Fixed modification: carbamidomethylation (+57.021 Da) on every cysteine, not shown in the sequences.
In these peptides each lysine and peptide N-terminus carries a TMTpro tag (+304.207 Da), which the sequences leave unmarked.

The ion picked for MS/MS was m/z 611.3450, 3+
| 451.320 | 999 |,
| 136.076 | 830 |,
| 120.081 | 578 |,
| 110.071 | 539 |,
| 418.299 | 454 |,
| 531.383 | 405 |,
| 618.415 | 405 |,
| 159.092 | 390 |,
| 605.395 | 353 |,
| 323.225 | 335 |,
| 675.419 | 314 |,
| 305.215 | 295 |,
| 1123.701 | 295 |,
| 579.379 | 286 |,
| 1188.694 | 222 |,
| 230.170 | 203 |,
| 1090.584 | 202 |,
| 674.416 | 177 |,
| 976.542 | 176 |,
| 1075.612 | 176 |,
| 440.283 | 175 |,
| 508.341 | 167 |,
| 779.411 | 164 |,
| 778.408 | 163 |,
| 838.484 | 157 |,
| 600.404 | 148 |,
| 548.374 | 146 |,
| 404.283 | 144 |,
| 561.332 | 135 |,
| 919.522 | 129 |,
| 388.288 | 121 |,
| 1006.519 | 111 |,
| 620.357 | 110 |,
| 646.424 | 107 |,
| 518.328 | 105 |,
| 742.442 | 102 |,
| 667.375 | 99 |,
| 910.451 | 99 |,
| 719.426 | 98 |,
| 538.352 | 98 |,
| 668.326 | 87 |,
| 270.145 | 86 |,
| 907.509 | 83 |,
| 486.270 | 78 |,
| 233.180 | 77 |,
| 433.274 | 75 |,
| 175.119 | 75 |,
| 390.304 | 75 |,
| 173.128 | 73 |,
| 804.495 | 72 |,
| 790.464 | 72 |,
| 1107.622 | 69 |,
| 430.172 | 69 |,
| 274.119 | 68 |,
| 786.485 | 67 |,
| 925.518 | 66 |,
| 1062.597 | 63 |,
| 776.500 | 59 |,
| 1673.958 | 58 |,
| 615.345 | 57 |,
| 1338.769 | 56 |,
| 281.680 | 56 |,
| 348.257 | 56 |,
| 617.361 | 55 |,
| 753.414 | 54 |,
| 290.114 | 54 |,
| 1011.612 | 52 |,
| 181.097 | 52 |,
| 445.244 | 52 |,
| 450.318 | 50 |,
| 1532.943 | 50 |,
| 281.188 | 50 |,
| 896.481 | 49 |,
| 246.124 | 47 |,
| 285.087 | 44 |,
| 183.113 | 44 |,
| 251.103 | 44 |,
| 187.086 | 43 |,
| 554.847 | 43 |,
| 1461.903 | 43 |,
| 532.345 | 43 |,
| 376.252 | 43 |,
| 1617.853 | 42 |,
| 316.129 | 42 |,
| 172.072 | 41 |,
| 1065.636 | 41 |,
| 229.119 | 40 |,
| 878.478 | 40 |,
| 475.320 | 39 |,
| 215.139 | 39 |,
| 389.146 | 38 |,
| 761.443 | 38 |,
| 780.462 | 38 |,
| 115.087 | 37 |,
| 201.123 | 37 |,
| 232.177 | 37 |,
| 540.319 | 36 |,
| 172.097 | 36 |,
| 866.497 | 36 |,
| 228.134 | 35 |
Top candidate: LISWN[+0.9840]GNYQK
Match probability: 99%
Chemical formula: C72[13C]14H132N16[15N]4O23 | Error: +0.3 ppm | Matched intensity: 40% | Bond coverage: 9 of 9 | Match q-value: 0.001 | Organism: Rattus norvegicus | Measured neutral mass: 1831.013 Da | Order taken from the database: none
Assignments: 136.076 -> imm(Y), 159.092 -> imm(W), 281.680 -> y2-NH3(2+), 305.215 -> tag ion, 389.146 -> int. SWN[+0.9840], 390.304 -> a1, 418.299 -> b1, 451.320 -> y1, 531.383 -> b2, 579.379 -> y2, 600.404 -> b3-H2O, 618.415 -> b3, 742.442 -> y3, 776.500 -> a4, 786.485 -> b4-H2O, 804.495 -> b4, 896.481 -> y5-NH3, 919.522 -> b5, 976.542 -> b6, 1062.597 -> a7, 1090.584 -> b7

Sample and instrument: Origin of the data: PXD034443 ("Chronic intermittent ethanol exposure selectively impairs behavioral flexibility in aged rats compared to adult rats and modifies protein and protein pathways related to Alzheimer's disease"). The specimen is from Rattus norvegicus. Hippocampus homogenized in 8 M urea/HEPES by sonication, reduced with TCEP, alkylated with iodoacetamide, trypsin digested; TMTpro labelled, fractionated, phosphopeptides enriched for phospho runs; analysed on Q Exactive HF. Sample conditions: material: hippocampus; time: young adult (8 weeks old at start); tmt mix: ethanol gavage and water gavage rats; fraction: 15. Enzyme: trypsin. Tandem mass spectra were obtained on Q Exactive HF.